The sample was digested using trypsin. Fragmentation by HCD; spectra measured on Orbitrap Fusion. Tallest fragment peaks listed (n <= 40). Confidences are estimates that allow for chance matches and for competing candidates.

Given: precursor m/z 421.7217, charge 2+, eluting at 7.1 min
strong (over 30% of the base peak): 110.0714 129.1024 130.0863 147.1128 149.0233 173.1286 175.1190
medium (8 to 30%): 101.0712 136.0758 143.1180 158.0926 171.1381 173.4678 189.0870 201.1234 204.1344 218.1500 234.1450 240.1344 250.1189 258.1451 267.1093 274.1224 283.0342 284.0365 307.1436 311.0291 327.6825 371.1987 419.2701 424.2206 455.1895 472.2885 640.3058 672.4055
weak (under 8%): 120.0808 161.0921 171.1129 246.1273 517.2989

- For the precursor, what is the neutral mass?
  First m/z − 1.00728, then × 2: 841.429 Da.

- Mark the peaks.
  101.0712 (imm. Q); 110.0714 (imm. H); 129.1024 (y1-H2O); 130.0863 (y1-NH3); 147.1128 (y1); 161.0921 (a2); 189.0870 (b2); 258.1451 (y2-NH3); 327.6825 (y5++); 371.1987 (y6++); 455.1895 (b4); 517.2989 (y4)

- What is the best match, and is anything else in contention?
  TSHEIQK
Match confidence: very high
Next best: nothing close

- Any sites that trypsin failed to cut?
  None.